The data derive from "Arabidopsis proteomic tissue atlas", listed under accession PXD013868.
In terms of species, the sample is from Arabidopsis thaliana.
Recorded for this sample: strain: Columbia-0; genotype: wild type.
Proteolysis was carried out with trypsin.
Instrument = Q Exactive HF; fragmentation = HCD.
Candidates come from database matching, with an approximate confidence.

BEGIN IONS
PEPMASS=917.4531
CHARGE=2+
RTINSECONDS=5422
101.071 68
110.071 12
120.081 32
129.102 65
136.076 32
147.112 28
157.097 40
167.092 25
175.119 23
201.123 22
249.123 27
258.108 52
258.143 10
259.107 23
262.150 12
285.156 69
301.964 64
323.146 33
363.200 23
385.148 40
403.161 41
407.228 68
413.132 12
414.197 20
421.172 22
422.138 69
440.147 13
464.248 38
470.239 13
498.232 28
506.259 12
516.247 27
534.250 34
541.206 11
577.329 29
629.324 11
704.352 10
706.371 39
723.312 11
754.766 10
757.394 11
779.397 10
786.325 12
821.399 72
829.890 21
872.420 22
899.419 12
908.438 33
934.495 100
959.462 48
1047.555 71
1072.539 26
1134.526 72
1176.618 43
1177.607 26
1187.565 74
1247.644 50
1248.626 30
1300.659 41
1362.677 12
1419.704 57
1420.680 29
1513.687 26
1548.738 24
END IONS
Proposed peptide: EFGSLLDLSDVNHPYK
Assignment confidence: firm
Modifications: none; Elemental formula: C83H124N20O27; From protein: Bifunctional TH2 protein, mitochondrial (TH2, F4KFT7); Protein positions: 223-238; Protein's organism: Arabidopsis thaliana; Measured neutral mass: 1832.892 Da
Fragment ions: {"y10": 1187.565, "y3": 407.228, "y1-H2O": 129.102, "y8": 959.462, "y11": 1300.659, "b4-H2O": 403.161, "b5": 534.250, "prec-H2O++": 908.438, "imm. F": 120.081, "imm. Y": 136.076, "y1": 147.112, "b5-H2O": 516.247, "a2": 249.123, "y9": 1072.539, "b2-H2O": 259.107, "b4": 421.172, "y7": 872.420, "imm. H": 110.071, "a5": 506.259, "b6-H2O": 629.324, "y6": 757.394, "y14++": 779.397, "GSL internal": 258.143}
Probably mixed in: GVQEGDAEILDELTTSR (2+), giving b2 157.097, y1 175.119, y2 262.150, b3 285.156, y3 363.200, b4 414.197, y4 464.248, y5 577.329, y6 706.371, b8 786.325, y7 821.399, y11 1247.644, y12 1362.677, y14 1548.738